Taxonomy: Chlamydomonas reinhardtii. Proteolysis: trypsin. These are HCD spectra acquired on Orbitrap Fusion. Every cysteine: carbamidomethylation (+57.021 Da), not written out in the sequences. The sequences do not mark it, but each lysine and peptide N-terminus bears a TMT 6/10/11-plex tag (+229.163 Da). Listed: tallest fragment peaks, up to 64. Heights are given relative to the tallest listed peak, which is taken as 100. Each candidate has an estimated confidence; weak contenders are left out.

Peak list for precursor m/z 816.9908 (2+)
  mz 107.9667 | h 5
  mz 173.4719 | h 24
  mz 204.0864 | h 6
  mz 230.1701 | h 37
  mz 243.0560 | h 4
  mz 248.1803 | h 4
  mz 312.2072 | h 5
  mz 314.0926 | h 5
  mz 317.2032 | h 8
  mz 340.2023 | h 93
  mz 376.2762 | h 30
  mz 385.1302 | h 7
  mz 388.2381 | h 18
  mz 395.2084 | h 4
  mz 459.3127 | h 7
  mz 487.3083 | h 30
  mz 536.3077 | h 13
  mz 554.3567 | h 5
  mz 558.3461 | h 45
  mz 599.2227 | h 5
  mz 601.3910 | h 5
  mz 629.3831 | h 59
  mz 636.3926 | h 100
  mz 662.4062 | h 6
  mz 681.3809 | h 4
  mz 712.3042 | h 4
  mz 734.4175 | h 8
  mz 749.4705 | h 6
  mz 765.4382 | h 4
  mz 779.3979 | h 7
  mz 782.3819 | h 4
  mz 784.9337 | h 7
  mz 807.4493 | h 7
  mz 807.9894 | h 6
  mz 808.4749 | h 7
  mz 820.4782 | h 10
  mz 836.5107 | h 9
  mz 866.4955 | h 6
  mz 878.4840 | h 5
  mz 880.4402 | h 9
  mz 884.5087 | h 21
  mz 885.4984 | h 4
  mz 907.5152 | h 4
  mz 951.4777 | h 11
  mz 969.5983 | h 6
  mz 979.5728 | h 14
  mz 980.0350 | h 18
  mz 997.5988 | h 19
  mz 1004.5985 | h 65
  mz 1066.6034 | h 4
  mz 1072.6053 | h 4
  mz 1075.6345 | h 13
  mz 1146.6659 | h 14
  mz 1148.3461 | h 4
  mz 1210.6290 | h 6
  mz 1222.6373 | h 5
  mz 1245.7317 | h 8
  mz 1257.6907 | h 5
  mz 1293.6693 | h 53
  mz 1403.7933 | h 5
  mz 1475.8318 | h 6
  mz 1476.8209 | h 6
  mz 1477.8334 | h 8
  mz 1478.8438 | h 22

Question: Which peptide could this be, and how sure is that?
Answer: SAVAAPASIPYK - very high, 99%

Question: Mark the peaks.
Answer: 636.39 (y3) | 1004.60 (y7) | 629.38 (b5) | 558.35 (b4) | 230.17 (whole tag) | 376.28 (y1) | 487.31 (b3) | 884.51 (b8) | 997.60 (b9) | 388.24 (b2) | 979.57 (b9-H2O) | 1146.67 (y9) | 1075.63 (y8) | 836.51 (y5) | 317.20 (b1) | 1245.73 (y10) | 459.31 (a3) | 808.47 (parent-NH3++) | 749.47 (y4) | 866.50 (b8-H2O) | 807.99 (parent-H2O++) | 969.60 (a9) | 601.39 (a5) | 1257.69 (b11)

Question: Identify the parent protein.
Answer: Large ribosomal subunit protein uL4c (CHLRE_11g479500v5, Q84U22), residues 23 to 34.

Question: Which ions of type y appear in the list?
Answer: y1, y3, y4, y5, y7, y8, y9 and y10.

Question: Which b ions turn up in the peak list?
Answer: b1, b2, b3, b4, b5, b8, b9 and b11.